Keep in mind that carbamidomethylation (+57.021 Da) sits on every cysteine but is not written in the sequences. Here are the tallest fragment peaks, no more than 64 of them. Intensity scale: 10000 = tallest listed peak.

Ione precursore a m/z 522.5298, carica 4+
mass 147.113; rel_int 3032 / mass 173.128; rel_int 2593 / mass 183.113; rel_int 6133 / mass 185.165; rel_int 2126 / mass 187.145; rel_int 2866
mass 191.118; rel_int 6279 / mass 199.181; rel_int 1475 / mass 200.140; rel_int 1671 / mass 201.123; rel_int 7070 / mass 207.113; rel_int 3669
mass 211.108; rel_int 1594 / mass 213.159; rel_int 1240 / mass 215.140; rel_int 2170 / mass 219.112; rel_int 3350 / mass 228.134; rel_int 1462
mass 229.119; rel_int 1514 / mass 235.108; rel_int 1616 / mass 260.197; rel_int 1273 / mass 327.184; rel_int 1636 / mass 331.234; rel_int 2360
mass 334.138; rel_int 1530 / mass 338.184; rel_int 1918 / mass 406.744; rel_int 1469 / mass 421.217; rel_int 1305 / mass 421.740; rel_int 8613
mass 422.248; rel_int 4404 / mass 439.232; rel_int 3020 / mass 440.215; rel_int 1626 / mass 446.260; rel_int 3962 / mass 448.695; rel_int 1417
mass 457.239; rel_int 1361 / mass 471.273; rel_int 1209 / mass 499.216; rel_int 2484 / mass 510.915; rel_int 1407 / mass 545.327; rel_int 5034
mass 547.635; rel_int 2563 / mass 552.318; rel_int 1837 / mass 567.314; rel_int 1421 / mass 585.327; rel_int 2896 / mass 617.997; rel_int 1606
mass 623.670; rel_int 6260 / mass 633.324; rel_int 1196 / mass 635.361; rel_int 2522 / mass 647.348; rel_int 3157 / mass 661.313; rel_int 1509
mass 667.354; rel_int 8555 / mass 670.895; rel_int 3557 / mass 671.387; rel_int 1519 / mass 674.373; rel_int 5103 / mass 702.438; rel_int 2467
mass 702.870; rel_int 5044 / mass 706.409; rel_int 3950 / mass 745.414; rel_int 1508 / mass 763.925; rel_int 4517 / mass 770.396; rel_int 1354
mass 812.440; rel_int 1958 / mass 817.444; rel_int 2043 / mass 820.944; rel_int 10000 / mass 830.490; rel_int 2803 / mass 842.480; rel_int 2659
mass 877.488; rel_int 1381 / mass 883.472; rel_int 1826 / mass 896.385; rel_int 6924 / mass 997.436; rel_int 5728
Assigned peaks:
147.113	y1
670.895	y12++
706.409	y13++
471.273	y13+++
763.925	y14++
820.944	y15++
547.635	y15+++
877.488	y16++
585.327	y16+++
623.670	y17+++
647.348	y18+++
219.112	b2
334.138	b3
200.140	y2-H2O
201.123	y2-NH3
812.440	y15-NH3++
191.118	a2
What it could be:
- FADLNDAAARNAELLRQAK, 0.99
Formula: C89H147N29O29
Precursor error: -0.9 ppm
Matched intensity: 33%
Backbone bonds with an ion: 8 of 18
Protein: Glial fibrillary acidic protein (GFAP, Q28115)
Protein positions: 257-275
Organism: Bos taurus
Neutral mass: 2086.090 Da

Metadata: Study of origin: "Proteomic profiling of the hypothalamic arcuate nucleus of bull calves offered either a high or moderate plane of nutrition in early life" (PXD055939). The analysed material came from Bos taurus. Sample details: material: hypothalamic arcuate nucleus. The proteins underwent trypsin digestion. Instrument used: Q Exactive HF. Fragmentation used: HCD.